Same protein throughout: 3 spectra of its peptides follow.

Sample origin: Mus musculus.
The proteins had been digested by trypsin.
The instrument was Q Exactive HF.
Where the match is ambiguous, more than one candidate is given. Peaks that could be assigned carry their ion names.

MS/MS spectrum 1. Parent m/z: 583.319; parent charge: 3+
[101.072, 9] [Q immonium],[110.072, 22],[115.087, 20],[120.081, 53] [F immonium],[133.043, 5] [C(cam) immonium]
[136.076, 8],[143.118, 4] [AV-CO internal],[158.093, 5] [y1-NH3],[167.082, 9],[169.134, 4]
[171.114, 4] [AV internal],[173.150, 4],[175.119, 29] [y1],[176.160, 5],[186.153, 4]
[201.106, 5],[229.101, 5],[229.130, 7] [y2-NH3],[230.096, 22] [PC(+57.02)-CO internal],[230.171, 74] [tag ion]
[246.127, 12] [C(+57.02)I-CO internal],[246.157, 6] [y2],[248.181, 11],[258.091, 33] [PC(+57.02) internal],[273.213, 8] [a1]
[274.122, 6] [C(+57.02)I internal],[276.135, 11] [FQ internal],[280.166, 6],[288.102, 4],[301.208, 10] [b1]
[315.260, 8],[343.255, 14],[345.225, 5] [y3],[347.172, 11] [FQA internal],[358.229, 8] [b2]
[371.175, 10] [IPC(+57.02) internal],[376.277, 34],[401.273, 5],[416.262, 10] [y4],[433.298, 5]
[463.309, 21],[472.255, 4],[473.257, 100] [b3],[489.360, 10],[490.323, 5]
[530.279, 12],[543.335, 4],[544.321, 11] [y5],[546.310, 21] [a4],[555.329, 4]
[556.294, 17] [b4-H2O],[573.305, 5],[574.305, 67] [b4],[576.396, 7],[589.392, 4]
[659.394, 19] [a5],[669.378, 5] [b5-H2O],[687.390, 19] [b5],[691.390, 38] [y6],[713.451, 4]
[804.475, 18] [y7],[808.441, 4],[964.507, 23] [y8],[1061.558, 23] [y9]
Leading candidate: (+229.16)-AGDTIPC(+57.02)IFQAVAR (0.99)

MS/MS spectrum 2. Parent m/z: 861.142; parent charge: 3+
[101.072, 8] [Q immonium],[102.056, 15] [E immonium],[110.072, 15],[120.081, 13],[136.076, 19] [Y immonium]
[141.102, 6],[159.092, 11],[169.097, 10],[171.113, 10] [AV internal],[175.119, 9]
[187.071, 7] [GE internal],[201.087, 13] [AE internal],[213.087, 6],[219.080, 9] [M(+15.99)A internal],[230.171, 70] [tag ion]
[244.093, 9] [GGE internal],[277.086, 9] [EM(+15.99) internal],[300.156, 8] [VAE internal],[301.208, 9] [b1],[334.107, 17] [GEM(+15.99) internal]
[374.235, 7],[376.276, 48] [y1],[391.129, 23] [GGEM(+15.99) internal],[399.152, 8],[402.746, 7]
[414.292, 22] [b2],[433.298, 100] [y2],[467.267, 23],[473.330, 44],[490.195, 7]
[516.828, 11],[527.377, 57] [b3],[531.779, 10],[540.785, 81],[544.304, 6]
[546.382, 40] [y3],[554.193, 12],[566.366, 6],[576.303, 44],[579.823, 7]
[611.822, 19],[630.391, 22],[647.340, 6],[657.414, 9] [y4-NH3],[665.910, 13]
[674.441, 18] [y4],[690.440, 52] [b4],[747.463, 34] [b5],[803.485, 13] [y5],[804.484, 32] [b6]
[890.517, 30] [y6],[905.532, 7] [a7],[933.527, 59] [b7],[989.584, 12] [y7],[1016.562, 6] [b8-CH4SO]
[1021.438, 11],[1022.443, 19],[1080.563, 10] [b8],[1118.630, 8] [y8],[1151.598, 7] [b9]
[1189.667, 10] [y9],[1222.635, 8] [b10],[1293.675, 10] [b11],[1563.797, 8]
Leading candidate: (+229.16)-ALIYGGEM(+15.99)AAAVAEVSEQLGK(+229.16) (0.99)

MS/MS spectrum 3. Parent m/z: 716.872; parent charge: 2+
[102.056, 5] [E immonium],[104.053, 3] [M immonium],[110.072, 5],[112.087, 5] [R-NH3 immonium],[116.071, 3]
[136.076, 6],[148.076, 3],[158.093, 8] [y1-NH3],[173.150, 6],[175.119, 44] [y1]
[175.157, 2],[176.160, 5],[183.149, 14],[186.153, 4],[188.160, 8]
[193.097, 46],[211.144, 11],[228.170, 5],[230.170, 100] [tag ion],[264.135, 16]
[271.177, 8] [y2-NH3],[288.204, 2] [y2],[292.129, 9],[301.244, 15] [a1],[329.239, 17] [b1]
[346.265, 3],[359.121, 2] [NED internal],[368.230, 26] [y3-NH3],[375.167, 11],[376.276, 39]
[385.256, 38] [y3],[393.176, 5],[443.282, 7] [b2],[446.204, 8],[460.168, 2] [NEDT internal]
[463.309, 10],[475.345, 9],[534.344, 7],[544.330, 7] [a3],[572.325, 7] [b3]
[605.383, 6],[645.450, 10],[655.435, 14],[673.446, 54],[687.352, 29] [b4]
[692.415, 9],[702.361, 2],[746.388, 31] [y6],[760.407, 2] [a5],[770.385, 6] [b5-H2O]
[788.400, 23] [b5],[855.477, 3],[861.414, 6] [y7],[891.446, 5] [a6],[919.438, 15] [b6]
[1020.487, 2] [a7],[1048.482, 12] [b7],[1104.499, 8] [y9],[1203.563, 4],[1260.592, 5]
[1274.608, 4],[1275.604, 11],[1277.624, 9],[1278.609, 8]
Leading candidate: (+229.16)-VNEDTMEPLR (0.99)

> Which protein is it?
Long-chain fatty acid transport protein 1 (Slc27a1, Q60714).

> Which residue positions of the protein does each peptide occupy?
AGDTIPCIFQAVAR (74-87), ALIYGGEMAAAVAEVSEQLGK (178-198), VNEDTMEPLR (424-433).

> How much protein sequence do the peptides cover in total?
The peptides cover 45 of the 646 residues, i.e. 7%.